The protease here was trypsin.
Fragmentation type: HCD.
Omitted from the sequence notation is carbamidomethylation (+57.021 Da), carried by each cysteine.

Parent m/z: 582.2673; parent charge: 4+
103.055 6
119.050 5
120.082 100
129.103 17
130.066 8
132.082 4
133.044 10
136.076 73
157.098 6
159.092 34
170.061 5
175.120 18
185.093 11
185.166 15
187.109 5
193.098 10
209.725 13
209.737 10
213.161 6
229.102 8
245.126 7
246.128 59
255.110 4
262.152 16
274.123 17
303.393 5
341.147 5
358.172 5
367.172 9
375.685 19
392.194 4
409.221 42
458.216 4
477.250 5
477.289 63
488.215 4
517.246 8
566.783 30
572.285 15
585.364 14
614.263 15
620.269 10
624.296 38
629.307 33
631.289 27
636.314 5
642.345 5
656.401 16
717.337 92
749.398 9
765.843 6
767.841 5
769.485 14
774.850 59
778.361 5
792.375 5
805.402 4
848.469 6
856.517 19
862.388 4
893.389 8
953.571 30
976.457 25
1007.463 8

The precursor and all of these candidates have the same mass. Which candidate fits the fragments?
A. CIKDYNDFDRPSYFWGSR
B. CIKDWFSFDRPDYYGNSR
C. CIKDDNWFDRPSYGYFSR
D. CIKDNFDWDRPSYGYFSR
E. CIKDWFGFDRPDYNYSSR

Final answer: D, CIKDNFDWDRPSYGYFSR.

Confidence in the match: 0.99
Ion assignments:
imm. F	120.08
a1	133.04
imm. Y	136.08
PS-CO internal	157.10
imm. W	159.09
y1	175.12
PS internal	185.09
b3-NH3²⁺	193.10
y2-NH3	245.13
a2	246.13
y2	262.15
b2	274.12
KDN internal	358.17
y3-NH3	392.19
y3	409.22
WDR internal	458.22
b4	517.25
y9²⁺	566.78
y4	572.29
b5-NH3	614.26
y10²⁺	624.30
y5	629.31
b5	631.29
y11²⁺	717.34
y12-H2O²⁺	765.84
b12²⁺	767.84
y12²⁺	774.85
b6	778.36
y6	792.38
b7	893.39
y8	976.46